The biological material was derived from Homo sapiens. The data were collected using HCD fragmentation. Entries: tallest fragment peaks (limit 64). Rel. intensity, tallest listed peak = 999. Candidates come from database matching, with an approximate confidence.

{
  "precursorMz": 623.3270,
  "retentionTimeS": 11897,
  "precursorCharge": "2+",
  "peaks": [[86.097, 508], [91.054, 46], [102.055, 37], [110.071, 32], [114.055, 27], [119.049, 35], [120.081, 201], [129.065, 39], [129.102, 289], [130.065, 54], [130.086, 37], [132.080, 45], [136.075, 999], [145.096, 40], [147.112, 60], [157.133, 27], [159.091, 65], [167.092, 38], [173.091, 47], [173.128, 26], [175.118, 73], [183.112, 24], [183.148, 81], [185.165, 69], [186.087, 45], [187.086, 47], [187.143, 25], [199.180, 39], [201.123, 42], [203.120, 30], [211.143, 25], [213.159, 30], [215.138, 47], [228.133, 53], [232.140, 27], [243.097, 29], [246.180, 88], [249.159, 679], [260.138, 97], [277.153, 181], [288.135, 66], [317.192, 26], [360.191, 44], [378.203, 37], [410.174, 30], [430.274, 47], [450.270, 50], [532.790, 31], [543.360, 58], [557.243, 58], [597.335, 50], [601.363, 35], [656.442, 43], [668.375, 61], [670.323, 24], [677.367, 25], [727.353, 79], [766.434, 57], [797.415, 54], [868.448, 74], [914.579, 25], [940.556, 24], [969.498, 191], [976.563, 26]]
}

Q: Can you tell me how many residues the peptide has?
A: 11 amino acid residues.

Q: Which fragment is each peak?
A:
imm(L/I): 86.097
imm(E): 102.055
imm(F): 120.081
imm(Y): 136.075
int TA-CO: 145.096
int TA: 173.091
int LT-CO: 187.143
int LT: 215.138
y2: 246.180
a2: 249.159
b2: 277.153
b3-H2O: 360.191
b3: 378.203
y4: 450.270
y10-H2O²⁺: 532.790
y5: 597.335
y6: 668.375
y7: 797.415
y8: 868.448
y9: 969.498

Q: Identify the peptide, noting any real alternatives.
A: YLTAEAFGFKV
Reliability: 99%
Other contenders: none found

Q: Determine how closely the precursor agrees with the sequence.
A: The calculated value is m/z 623.3293, and the resulting error is -3.8 ppm.

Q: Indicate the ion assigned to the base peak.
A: Assignment for m/z 136.075: imm(Y), i.e. the immonium ion of tyrosine.

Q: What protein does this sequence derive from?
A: Fascin (FSCN1, Q16658), residues 23 to 33.